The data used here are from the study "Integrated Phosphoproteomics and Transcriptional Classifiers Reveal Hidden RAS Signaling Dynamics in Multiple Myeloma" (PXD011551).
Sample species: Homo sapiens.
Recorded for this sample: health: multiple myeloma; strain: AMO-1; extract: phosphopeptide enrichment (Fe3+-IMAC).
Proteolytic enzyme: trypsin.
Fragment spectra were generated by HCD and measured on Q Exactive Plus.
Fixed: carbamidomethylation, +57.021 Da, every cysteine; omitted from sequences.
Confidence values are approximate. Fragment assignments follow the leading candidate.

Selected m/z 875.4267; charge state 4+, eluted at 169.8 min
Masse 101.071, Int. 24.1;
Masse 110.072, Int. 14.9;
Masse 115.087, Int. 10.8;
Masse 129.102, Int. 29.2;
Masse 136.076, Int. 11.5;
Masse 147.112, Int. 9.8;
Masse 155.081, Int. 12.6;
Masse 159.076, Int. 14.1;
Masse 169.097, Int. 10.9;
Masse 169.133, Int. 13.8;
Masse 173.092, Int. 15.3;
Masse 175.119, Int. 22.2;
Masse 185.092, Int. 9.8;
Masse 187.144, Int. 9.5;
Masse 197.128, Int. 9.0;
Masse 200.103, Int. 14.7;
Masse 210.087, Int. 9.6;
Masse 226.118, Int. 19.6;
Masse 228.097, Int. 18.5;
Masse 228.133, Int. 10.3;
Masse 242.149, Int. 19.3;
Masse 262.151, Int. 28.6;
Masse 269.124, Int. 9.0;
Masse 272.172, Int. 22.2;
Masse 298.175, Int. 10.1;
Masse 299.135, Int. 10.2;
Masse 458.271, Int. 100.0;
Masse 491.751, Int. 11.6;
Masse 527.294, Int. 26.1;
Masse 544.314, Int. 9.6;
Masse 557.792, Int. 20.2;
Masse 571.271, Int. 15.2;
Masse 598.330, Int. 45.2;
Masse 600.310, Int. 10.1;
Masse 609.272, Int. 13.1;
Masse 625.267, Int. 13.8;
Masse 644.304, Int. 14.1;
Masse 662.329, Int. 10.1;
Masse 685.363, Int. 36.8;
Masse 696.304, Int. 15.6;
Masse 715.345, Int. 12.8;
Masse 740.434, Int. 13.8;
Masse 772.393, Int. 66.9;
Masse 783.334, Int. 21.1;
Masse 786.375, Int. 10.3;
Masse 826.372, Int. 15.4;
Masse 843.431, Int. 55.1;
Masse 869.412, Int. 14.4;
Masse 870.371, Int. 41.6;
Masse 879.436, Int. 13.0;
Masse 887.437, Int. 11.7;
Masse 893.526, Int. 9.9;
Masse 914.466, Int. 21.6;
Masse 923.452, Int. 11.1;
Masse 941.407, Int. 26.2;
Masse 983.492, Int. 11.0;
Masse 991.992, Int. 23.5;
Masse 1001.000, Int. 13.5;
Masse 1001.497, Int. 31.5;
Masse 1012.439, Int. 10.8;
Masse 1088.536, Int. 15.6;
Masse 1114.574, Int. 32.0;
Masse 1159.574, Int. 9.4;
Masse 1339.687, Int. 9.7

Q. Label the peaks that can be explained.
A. 101.071 (Imm-Q), 136.076 (Imm-Y), 155.081 (internal GP), 159.076 (internal AS), 169.097 (internal PA), 169.133 (internal PV-CO), 173.092 (internal TA), 175.119 (y1), 185.092 (internal SP), 197.128 (internal PV), 200.103 (internal QA), 226.118 (internal PAG), 228.133 (b2), 242.149 (internal LQ), 262.151 (y2), 298.175 (internal PVT), 458.271 (y4), 527.294 (y5-H3PO4), 544.314 (b5), 557.792 (b11 2+), 571.271 (internal PVTASD), 598.330 (y6-H3PO4), 625.267 (y5), 685.363 (y7-H3PO4), 696.304 (y6), 740.434 (b7), 772.393 (y8-H3PO4), 783.334 (y7), 843.431 (y9-H3PO4), 870.371 (y8), 879.436 (b18 2+), 914.466 (y10-H3PO4), 941.407 (y9), 991.992 (b21-H2O 2+), 1001.000 (b21 2+), 1001.497 (y11-H3PO4), 1012.439 (y10), 1088.536 (y12-H3PO4), 1114.574 (b11), 1159.574 (y13-H3PO4), 1339.687 (b14)

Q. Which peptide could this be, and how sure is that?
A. INKTSPVTASDPAGPSYAAATLQASSAASSAS[Phospho]PVSR
Chance of being right: 0.99
Alternatives: nothing close

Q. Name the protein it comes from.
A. DNA repair protein XRCC1 (XRCC1, P18887), residues 195 to 230.

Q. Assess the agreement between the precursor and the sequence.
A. The calculated m/z comes out at 875.4242, for an error of +2.9 ppm.

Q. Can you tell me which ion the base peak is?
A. m/z 458.271 is identified as y4, representing the last 4 residues (PVSR), charge 1+.

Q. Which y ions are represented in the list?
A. y1, y2, y4, y5, y6, y7, y8, y9 and y10.